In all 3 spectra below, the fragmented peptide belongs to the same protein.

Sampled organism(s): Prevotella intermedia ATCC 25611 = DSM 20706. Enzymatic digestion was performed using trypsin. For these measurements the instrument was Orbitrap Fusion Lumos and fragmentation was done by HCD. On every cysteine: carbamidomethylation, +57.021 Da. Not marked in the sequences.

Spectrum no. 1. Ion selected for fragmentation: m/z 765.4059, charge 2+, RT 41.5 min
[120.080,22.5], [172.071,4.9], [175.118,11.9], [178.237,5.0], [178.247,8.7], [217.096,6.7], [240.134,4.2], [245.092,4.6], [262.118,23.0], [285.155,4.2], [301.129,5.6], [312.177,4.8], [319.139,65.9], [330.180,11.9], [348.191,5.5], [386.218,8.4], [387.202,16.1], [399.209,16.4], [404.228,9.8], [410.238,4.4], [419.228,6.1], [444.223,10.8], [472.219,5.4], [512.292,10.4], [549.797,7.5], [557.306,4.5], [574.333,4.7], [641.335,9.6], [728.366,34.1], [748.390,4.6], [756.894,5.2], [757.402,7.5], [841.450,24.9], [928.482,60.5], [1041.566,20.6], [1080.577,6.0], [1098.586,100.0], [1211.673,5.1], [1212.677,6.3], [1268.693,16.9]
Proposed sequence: FNGIGLSLSEISHR (99%)
Annotated peaks:
ion	m/z
F immonium	120.080
int. NG	172.071
y_1	175.118
b_2-NH3	245.092
b_2	262.118
int. NGI	285.155
b_3-H2O	301.129
y_2	312.177
b_3	319.139
y_3	399.209
b_5-NH3	472.219
y_4	512.292
y_10++	549.797
y_5	641.335
y_6	728.366
precursor-NH3++	756.894
y_7	841.450
y_8	928.482
y_9	1041.566
y_10-H2O	1080.577
y_10	1098.586
y_11	1211.673
y_11 isotope	1212.677
y_12	1268.693

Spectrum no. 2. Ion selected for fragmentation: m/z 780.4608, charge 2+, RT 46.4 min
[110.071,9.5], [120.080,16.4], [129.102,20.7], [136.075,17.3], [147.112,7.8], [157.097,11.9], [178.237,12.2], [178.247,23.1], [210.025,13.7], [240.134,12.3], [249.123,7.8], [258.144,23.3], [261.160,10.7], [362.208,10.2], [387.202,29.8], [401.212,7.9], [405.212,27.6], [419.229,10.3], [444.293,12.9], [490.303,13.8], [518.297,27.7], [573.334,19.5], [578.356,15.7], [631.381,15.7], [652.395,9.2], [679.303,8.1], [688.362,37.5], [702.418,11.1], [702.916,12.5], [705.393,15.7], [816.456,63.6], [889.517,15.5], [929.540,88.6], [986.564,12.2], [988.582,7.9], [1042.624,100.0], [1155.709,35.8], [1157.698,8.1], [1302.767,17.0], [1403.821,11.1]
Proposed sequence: GVTFIIIKDEVLGR (99%)
Annotated peaks:
ion	m/z
F immonium	120.080
a_2	129.102
b_2	157.097
b_3-H2O	240.134
int. TF	249.123
b_3	258.144
int. FI	261.160
int. TFI	362.208
b_4-H2O	387.202
b_4	405.212
y_4	444.293
a_5	490.303
b_5	518.297
y_5	573.334
y_10++	578.356
b_6	631.381
y_6	688.362
y_12++	702.418
y_12++ isotope	702.916
y_7	816.456
y_8	929.540
y_9	1042.624
y_10	1155.709
y_11	1302.767
y_12	1403.821

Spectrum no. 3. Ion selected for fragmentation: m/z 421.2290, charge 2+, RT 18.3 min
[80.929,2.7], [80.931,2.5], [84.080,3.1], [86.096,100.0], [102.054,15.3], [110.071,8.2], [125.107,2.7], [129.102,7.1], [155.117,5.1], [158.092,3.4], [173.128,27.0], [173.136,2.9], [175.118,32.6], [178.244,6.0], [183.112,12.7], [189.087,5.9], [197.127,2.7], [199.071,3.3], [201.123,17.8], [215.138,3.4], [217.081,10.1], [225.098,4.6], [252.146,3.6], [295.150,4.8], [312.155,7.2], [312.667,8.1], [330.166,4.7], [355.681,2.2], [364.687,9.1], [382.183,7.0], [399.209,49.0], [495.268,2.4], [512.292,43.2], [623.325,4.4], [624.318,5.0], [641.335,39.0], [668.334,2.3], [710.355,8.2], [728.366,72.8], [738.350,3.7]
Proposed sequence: LSEISHR (99%)
Annotated peaks:
ion	m/z
L/I immonium	86.096
E immonium	102.054
H immonium	110.071
y_1-NH3	158.092
a_2	173.128
y_1	175.118
b_2-H2O	183.112
int. SE-CO	189.087
int. SE-H2O	199.071
b_2	201.123
int. SE	217.081
int. SH	225.098
y_2-NH3	295.150
b_3-H2O	312.155
b_3	330.166
y_6-H2O++	355.681
y_6++	364.687
y_3-NH3	382.183
y_3	399.209
y_4-NH3	495.268
y_4	512.292
y_5-H2O	623.325
y_5	641.335
y_6-H2O	710.355
y_6	728.366

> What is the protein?
Phosphoserine aminotransferase (serC, A0A2D3L5L3).

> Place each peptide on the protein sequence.
FNGIGLSLSEISHR (28-41), LSEISHR (35-41), GVTFIIIKDEVLGR (196-209).

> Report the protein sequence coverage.
8% of the protein: 28 of 356 residues.